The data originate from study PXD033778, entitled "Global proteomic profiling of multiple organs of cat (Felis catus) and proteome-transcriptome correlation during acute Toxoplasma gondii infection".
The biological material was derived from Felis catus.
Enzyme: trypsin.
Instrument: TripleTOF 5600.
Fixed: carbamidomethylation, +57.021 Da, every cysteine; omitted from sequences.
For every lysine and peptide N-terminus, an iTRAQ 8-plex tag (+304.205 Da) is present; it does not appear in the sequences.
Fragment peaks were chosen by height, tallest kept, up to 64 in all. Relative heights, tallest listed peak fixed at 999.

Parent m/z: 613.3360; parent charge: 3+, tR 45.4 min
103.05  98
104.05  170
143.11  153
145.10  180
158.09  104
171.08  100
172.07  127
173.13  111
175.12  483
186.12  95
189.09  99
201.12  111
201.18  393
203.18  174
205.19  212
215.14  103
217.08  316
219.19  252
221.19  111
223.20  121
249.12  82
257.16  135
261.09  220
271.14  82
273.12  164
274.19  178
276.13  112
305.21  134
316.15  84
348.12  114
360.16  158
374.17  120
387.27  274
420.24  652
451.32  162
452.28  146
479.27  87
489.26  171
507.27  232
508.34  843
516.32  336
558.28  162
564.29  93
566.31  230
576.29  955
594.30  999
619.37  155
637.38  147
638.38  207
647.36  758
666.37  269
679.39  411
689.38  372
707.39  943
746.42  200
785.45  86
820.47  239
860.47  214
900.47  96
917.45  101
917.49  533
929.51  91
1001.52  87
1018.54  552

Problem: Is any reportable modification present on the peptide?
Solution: No reportable modification.

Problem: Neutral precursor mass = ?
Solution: Taking the proton mass 1.00728 off the m/z and then multiplying by 3 gives 1836.986 Da.

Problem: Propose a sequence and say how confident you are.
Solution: DSSLLTGNVMELVR (almost certain)

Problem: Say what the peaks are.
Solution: [(175.12, "y1"), (274.19, "y2"), (387.27, "y3"), (516.32, "y4"), (647.36, "y5"), (746.42, "y6"), (860.47, "y7"), (917.49, "y8"), (1018.54, "y9"), (566.31, "y10²⁺"), (666.37, "y12²⁺"), (420.24, "b1"), (507.27, "b2"), (594.30, "b3"), (707.39, "b4"), (820.47, "b5"), (158.09, "y1-NH3"), (257.16, "y2-NH3"), (900.47, "y8-NH3"), (1001.52, "y9-NH3"), (489.26, "b2-H2O"), (576.29, "b3-H2O"), (689.38, "b4-H2O"), (479.27, "a2"), (679.39, "a4"), (172.07, "int GN"), (173.13, "int SL-CO"), (201.12, "int SL"), (215.14, "int LT"), (261.09, "int ME"), (271.14, "int GNV"), (273.12, "int TGN"), (374.17, "int MEL"), (104.05, "imm M"), (305.21, "intact tag")]

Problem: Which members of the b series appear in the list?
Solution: b1, b2, b3, b4 and b5.

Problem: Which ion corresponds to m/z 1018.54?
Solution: The peak at m/z 1018.54 comes from y9, that is, the last 9 residues (TGNVMELVR), charge 1+.

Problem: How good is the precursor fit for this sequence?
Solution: theoretical_mz=613.3380; error=-3.3 ppm.